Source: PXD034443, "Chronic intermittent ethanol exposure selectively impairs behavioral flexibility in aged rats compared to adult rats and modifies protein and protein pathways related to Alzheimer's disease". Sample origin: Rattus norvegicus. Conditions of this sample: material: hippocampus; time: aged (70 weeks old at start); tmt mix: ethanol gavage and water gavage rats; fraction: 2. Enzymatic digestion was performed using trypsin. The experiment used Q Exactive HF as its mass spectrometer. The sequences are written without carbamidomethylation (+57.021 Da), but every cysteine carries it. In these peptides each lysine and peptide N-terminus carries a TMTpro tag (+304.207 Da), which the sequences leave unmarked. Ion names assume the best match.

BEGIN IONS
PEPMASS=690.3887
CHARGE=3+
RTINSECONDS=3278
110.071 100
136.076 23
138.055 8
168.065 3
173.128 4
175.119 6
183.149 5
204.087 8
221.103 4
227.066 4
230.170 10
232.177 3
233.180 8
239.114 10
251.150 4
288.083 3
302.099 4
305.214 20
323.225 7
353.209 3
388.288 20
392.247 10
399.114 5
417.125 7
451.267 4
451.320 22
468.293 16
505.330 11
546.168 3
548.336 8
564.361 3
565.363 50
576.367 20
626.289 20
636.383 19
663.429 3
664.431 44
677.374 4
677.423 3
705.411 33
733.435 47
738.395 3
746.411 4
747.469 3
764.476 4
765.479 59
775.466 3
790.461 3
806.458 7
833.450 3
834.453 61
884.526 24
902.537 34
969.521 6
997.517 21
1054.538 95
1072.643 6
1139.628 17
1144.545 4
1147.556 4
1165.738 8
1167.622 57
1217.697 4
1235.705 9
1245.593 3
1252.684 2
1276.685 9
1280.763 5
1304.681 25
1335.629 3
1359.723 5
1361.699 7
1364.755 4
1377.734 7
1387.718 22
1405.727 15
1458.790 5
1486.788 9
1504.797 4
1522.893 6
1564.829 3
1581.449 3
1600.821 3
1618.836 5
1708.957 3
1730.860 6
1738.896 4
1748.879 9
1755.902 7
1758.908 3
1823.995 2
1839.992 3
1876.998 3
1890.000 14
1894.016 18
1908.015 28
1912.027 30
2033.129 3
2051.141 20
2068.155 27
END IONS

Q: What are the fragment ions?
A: 451.320 [y1] | 565.363 [y2] | 664.431 [y3] | 765.479 [y4] | 902.537 [y5] | 1072.643 [y7] | 1235.705 [y8] | 1364.755 [y9] | 1564.829 [y11] | 392.247 [b1] | 505.330 [b2] | 576.367 [b3] | 705.411 [b4] | 834.453 [b5] | 997.517 [b6] | 1054.538 [b7] | 1167.622 [b8] | 1304.681 [b9] | 1405.727 [b10] | 1504.797 [b11] | 1618.836 [b12] | 548.336 [y2-17] | 747.469 [y4-18] | 884.526 [y5-18] | 1217.697 [y8-18] | 738.395 [y10-18^2] | 1387.718 [b10-18] | 1486.788 [b11-18] | 1600.821 [b12-18] | 806.458 [a5] | 969.521 [a6] | 1139.628 [a8] | 1276.685 [a9] | 1377.734 [a10] | 221.103 [internal HT-18] | 239.114 [internal HT] | 251.150 [internal LH] | 451.267 [internal LHTV] | 110.071 [imm(H)] | 136.076 [imm(Y)] | 305.214 [cleaved tag]

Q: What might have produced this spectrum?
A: SLAEEYGLHTVNK
Posterior probability: 99%

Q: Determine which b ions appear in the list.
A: b1, b2, b3, b4, b5, b6, b7, b8, b9, b10, b11 and b12.